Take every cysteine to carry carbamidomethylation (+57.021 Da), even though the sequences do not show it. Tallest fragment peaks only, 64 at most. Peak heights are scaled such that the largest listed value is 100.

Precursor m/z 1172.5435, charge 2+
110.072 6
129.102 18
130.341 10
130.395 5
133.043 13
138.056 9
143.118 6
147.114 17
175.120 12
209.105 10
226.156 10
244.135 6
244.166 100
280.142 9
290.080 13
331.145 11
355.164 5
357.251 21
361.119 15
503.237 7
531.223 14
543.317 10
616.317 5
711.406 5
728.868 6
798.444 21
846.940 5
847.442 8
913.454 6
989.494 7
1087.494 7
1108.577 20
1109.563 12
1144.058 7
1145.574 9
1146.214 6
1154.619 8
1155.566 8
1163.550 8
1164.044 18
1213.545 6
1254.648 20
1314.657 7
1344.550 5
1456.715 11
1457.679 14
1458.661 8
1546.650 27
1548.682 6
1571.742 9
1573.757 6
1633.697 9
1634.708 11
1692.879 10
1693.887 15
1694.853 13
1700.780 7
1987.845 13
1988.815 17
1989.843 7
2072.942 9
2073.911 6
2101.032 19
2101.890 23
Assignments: y1+ (147.114), y2+ (244.166), y3+ (357.251), y5+ (543.317), y7+ (711.406), y8+ (798.444), y12+ (1254.648), y14+ (1456.715), y14++ (728.868), y15+ (1571.742), y16+ (1700.780), y20++ (1087.494), b3+ (331.145), b5+ (531.223), b14+ (1546.650), b15+ (1633.697), b19+ (1987.845), y1-H2O+ (129.102), y2-H2O+ (226.156), a2+ (143.118), p-H2O++ (1163.550), p-NH3++ (1164.044), int(CE) (290.080), int(PAGE) (355.164), int(CEA) (361.119), imm. C(cam) (133.043), b15+ isotope (1634.708)
Interpretation: GICEALEDSDGRQDSPAGELPK
Reliability: firm
PTMs: only the fixed ones
Elemental formula: C95H154N28O39S
Calculated mass: 2343.0649 Da
Matched intensity: 55%

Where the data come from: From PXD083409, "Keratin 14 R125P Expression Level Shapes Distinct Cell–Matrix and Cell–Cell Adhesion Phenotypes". Origin (species): Homo sapiens. Sample conditions: material: integrin adhesion complexes from keratinocytes; time: 72 h culture; extract: DTBP-crosslinked integrin adhesion complex isolation, in-gel trypsin digestion. The proteins underwent trypsin digestion. Spectra from Q Exactive HF.